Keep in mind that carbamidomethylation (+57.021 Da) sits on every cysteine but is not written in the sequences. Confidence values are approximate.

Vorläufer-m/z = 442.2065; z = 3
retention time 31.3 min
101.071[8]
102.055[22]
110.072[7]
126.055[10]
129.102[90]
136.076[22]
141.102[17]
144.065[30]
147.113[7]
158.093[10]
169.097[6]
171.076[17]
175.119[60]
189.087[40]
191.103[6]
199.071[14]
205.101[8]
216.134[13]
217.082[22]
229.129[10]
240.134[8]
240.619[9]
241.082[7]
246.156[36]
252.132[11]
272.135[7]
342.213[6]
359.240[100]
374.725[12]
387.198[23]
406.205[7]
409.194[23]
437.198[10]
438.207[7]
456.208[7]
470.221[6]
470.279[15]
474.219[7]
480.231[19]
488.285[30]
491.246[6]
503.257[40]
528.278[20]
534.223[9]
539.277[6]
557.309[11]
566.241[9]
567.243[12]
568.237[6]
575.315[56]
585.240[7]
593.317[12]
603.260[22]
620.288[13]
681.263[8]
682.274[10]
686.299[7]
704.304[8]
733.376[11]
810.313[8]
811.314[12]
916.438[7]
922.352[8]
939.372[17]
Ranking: {"DTKEEM(+15.99)SELAR": 0.99}
Elemental formula: C52H89N15O23S | Mass error: +0.0 ppm | Intensity explained: 45% | Bonds covered: 8 of 10 | Protein: Unconventional myosin-XVIIIa (Myo18a, Q9JMH9) | Location: 1878-1888 | Order not shown by the fragments: D1-T2, K3-E4
Annotated peaks:
m/z 102.06: imm(E)
m/z 158.09: y1-NH3
m/z 175.12: y1
m/z 189.09: a2
m/z 199.07: b2-H2O
m/z 217.08: b2
m/z 229.13: y2-NH3
m/z 246.16: y2
m/z 342.21: y3-NH3
m/z 359.24: y3
m/z 456.21: b4-H2O
m/z 474.22: b4
m/z 488.29: y4
m/z 534.22: internal KEEM(+15.99)
m/z 557.31: y5-H2O
m/z 567.24: b10-NH3++
m/z 575.32: y5
m/z 603.26: b5
m/z 686.30: b6-CH4SO
m/z 916.44: y8-CH4SO

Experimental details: Sample from Mus musculus. Sample conditions: material: whole brain lysate immunoprecipitate; treatment: control IgG IP; extract: gel plug in-gel tryptic digest. Digestion: trypsin. The data come from Q Exactive Plus.